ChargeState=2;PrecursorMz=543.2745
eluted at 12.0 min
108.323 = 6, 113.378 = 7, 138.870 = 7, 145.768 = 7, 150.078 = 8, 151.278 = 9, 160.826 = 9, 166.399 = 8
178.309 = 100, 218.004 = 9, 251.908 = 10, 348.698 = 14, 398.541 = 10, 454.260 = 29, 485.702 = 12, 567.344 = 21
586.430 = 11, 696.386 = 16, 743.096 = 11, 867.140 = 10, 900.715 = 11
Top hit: (+229.16)-SHIEENQ [fair]
Fragment matches:
* 348.698 = b4++
* 454.260 = b2+
* 567.344 = b3+
* 696.386 = b4+

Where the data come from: Taxonomy: Mus musculus. The protease here was trypsin. The fragmentation method was HCD, and the measurements were made on Orbitrap Fusion Lumos.